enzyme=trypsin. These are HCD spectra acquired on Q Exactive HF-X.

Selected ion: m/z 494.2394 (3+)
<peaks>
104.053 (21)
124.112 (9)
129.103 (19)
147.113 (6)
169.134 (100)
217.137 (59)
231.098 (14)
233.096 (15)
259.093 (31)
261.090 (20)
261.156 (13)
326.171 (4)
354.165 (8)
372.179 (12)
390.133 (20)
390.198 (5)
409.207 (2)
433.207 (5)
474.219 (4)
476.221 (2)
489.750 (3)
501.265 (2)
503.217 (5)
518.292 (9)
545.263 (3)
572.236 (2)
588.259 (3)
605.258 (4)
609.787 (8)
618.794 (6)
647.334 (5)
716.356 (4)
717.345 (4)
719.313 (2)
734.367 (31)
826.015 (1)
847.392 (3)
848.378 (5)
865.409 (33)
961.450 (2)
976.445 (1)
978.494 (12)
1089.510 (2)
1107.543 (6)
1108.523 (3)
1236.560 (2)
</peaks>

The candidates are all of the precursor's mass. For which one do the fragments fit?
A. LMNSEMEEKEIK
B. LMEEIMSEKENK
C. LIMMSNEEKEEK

B fits best. The number of matched b and y ions is 3 for A, 13 for B and 1 for C.

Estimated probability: 99%
Annotated peaks:
- 147.113: y1
- 261.156: y2
- 390.198: y3
- 518.292: y4
- 647.334: y5
- 734.367: y6
- 865.409: y7
- 433.207: y7^2
- 978.494: y8
- 489.750: y8^2
- 1107.543: y9
- 618.794: y10^2
- 503.217: b4
- 129.103: y1-H2O
- 501.265: y4-NH3
- 716.356: y6-H2O
- 717.345: y6-NH3
- 847.392: y7-H2O
- 848.378: y7-NH3
- 545.263: y9-H2O^2
- 609.787: y10-H2O^2
- 217.137: a2
- 231.098: EE-CO internal
- 233.096: ME-CO internal
- 259.093: EE internal
- 261.090: ME internal
- 354.165: EEI-H2O internal
- 372.179: EEI internal
- 390.133: MEE internal
- 474.219: SEKE internal
- 476.221: MSEK internal
- 104.053: Imm-M